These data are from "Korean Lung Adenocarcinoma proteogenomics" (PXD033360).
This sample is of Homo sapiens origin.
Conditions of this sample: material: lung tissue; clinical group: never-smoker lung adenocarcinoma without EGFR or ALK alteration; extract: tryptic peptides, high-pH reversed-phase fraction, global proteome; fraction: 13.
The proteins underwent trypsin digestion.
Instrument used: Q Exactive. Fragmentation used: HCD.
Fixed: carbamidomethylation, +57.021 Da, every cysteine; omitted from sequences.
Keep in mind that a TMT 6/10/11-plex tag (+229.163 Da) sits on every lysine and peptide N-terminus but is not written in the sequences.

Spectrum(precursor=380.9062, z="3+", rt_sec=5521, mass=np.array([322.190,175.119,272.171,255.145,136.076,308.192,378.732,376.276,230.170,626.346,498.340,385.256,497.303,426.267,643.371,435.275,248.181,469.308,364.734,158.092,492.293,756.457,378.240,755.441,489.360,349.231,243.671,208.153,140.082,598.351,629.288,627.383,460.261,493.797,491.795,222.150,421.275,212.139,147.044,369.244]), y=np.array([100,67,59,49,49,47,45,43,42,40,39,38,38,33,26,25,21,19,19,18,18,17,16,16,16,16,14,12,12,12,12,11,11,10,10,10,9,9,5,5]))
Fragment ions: 158.092: y1-17 | 175.119: y1 | 222.150: b2^2 | 230.170: tag ion | 255.145: y2-17 | 272.171: y2 | 322.190: b4^2 | 378.732: b5^2 | 385.256: y3 | 426.267: b2-17 | 435.275: b6^2 | 497.303: b3-17 | 498.340: y4 | 626.346: b4-17 | 627.383: y5 | 643.371: b4 | 755.441: y7 | 756.457: b5
Top hit: RGAEILPR
Reliability: firm, 99%
Modified residues: only the fixed ones
Chemical formula: C47[13C]4H90N15[15N]O13
Theoretical neutral mass: 1139.6978 Da
Share of listed intensity explained: 64%
Bond coverage: 7 of 7
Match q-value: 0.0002
Protein match: Unconventional myosin-VI (MYO6, Q9UM54)
Protein positions: 1249-1256
Protein's organism: Homo sapiens